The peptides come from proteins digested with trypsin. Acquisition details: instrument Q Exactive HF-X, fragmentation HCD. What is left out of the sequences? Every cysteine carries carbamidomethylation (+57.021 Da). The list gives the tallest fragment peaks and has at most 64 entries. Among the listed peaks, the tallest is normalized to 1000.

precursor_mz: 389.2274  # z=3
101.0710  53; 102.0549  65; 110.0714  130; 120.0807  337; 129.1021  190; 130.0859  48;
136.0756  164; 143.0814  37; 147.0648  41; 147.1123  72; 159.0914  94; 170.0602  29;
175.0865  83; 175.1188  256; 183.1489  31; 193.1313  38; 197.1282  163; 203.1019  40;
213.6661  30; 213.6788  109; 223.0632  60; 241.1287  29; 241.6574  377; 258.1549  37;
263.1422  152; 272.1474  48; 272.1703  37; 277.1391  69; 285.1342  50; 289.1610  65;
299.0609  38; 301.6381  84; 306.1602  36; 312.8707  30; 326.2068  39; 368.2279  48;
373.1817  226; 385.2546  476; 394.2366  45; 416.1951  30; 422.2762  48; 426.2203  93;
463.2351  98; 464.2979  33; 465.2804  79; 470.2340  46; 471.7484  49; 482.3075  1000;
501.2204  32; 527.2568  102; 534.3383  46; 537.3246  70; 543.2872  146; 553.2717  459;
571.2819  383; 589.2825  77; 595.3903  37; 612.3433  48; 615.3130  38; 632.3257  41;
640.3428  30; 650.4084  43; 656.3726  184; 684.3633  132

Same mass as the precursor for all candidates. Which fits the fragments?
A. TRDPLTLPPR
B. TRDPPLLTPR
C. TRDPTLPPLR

Pick C, TRDPTLPPLR.

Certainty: 0.99
Fragment matches: 175.1188 [y1+]; 193.1313 [y3++]; 241.1287 [b2-NH3+]; 241.6574 [y4++]; 258.1549 [b2+]; 277.1391 [b5-H2O++]; 368.2279 [y3-NH3+]; 373.1817 [b3+]; 385.2546 [y3+]; 464.2979 [y4-H2O+]; 465.2804 [y4-NH3+]; 470.2340 [b4+]; 482.3075 [y4+]; 543.2872 [a5+]; 553.2717 [b5-H2O+]; 571.2819 [b5+]; 595.3903 [y5+]; 656.3726 [a6+]; 684.3633 [b6+]